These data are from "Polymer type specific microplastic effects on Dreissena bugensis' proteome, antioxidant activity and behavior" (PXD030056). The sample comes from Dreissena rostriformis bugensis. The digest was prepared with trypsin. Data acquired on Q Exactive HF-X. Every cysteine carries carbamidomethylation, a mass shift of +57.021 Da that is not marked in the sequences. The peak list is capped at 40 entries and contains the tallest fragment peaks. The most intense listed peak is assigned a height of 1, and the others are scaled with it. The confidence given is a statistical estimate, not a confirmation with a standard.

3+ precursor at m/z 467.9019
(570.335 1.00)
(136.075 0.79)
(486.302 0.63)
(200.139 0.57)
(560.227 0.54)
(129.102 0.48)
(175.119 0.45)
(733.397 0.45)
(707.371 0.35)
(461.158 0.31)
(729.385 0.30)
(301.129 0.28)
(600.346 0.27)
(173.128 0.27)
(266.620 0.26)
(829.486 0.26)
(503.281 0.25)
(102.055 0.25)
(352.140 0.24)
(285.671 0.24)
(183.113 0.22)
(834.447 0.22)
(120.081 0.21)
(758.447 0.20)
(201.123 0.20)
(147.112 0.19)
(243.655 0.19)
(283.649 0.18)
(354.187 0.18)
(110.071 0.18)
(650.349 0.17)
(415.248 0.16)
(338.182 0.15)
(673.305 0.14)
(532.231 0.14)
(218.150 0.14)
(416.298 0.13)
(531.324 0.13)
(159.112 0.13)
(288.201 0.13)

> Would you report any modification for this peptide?
Nope.

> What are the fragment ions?
| m/z | ion |
|---|---|
| 175.119 | y1 +R |
| 288.201 | y2 +I |
| 486.302 | y4 +PT |
| 243.655 | y4^2 |
| 600.346 | y5 +N |
| 729.385 | y6 +E |
| 301.129 | b2 +HY |
| 461.158 | b3 +C |
| 560.227 | b4 +V |
| 673.305 | b5 +I |
| 532.231 | a4 |
| 102.055 | E immonium |
| 110.071 | H immonium |
| 136.075 | Y immonium |

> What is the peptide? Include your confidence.
HYCVIENPTIR (confident, 99%)
Further peaks fit a co-eluting peptide: VKENAGEESVANLDKLR (4+), giving y3 416.298, y4 531.324, y6 758.447, y7 829.486